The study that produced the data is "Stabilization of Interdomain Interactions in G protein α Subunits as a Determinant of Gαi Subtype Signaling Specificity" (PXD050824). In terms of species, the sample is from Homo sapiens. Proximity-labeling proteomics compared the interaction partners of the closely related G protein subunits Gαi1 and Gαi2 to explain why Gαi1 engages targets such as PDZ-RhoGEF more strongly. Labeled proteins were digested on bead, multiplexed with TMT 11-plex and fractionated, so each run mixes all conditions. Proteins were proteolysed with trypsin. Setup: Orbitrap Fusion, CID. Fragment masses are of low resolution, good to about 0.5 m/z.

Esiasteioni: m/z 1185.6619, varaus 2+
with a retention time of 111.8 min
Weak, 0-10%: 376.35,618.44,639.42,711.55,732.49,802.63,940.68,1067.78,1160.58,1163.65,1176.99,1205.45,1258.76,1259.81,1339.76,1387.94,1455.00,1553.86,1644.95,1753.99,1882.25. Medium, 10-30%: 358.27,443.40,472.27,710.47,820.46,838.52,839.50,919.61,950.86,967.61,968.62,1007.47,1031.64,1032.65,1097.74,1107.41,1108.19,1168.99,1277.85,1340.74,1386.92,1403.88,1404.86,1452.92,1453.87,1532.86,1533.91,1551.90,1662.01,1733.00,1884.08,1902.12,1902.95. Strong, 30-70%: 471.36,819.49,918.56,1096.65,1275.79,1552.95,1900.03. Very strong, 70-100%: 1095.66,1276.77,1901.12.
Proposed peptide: [TMT6plex]-QIPAAQEQPFIVSNQNK[TMT6plex] (confidence 99%)
Modified residues: a TMT 6/10/11-plex tag on the N-terminus and a TMT 6/10/11-plex tag on K17 | Formula: C100[13C]8H174N26[15N]2O31 | Explained intensity: 56% | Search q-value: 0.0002 | From protein: Integrin alpha-2 (ITGA2, P17301) | Protein's organism: Homo sapiens | Residues the ladder does not order: P3-A4, P9-F10, Q15-N16
Fragment assignments: b1 358.27, y1 376.35, a2 443.40, b2 471.36, b2 13C 472.27, y3 618.44, b4 639.42, b5 710.47, b5 13C 711.55, y4 732.49, y5 819.49, b6 838.52, y6 918.56, y6 13C 919.61, y15(2+) 950.86, b7 967.61, b7 13C 968.62, y7 1031.64, a8 1067.78, b8 1095.66, b8 13C 1096.65, y8-H2O 1160.58, parent-H2O(2+) 1176.99, y9-NH3 1258.76, y9 1275.79, b10 1339.76, y10 1403.88, y10 13C 1404.86, b11 1452.92, y11 1532.86, b12-H2O 1533.91, b12 1551.90, y15 1900.03